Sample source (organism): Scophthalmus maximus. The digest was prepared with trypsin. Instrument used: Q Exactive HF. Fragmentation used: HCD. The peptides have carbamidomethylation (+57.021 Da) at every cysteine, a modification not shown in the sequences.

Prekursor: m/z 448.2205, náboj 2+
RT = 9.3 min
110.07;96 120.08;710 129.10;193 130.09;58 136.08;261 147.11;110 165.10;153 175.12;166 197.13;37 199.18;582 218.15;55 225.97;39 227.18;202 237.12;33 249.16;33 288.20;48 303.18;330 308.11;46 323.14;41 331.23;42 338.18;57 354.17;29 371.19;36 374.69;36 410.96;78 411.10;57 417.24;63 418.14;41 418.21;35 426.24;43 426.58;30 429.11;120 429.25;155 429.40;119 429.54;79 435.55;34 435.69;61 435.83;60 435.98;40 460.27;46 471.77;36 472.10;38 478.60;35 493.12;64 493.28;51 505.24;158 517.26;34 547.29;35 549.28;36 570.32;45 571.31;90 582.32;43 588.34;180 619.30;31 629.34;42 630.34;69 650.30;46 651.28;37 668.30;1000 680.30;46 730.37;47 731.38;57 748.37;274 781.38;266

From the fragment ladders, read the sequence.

A neutral mass of 894.426 Da follows from the precursor at m/z 448.2205 with charge 2+.

y ladder as read from the C-terminus, with water plus a proton (19.018) as the base:
y1 147.11: +128.09 = K
y2 218.15: +71.04 = A
y3 331.23: +113.08 = L/I
y4 460.27: +129.04 = E
y5 588.34: +128.07 = Q
y6 748.37: +160.03 = C(+57.02)
MH+ - last y ion: 147.06 = F

Record: peptide FCQELAK, matched; mass 894.427 Da, calculated. The mass differences alone cannot distinguish L from I.

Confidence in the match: 0.99
Fragment annotation:
m/z 147.11: y1
m/z 218.15: y2
m/z 331.23: y3
m/z 460.27: y4
m/z 588.34: y5
m/z 748.37: y6
m/z 374.69: y6++
m/z 308.11: b2
m/z 129.10: y1-H2O
m/z 130.09: y1-NH3
m/z 570.32: y5-H2O
m/z 571.31: y5-NH3
m/z 371.19: int. QEL
m/z 418.14: int. CQE
m/z 120.08: imm(F)